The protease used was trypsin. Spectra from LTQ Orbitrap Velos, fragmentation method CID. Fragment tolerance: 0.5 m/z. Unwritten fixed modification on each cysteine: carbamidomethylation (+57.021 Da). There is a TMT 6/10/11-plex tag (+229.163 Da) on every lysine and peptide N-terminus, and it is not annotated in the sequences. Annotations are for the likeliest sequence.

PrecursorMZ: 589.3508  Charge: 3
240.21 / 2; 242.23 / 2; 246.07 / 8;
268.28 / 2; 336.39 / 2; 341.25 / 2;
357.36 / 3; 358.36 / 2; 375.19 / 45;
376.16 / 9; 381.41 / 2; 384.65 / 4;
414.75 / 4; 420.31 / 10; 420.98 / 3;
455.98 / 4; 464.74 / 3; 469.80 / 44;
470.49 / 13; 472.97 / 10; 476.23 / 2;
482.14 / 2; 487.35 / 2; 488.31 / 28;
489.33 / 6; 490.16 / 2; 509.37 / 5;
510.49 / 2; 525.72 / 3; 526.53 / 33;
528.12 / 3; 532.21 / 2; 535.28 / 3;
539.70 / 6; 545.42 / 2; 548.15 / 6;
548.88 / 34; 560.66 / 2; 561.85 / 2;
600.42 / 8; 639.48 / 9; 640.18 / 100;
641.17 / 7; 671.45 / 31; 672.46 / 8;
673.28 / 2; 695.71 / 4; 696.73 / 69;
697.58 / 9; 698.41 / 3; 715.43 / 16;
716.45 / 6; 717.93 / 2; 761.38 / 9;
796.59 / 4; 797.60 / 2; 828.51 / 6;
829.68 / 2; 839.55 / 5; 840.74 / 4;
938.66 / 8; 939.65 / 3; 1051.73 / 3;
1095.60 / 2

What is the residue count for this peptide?
15 residues long.

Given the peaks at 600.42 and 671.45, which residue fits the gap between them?
The gap is 71.03, which matches alanine (A), residue mass 71.04.

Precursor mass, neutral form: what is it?
1765.031 Da, from (m/z − 1.00728) × 3.

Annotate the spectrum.
375.19: y3; 488.31: y4; 715.43: y6; 828.51: y7; 414.75: y7^2; 1095.60: y10; 487.35: b3; 600.42: b4; 671.45: b5; 839.55: b7; 420.31: b7^2; 938.66: b8; 469.80: b8^2; 1051.73: b9; 526.53: b9^2; 696.73: b12^2; 761.38: b13^2; 796.59: b14^2; 640.18: b11^2 or y12^2; 376.16: y3 isotope; 489.33: y4 isotope; 672.46: b5 isotope; 716.45: y6 isotope; 829.68: y7 isotope; 939.65: b8 isotope

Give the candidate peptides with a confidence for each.
DAALAPAVLQVLEAR
P(correct): 99%
Not ruled out: -

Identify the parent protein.
DCD domain-containing protein (PECAL_4P22320, A0A8J2X0E1), residues 36 to 50.

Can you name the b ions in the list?
b3, b4, b5, b7, b8, b9, b12, b13 and b14.

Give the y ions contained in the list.
y3, y4, y6, y7 and y10.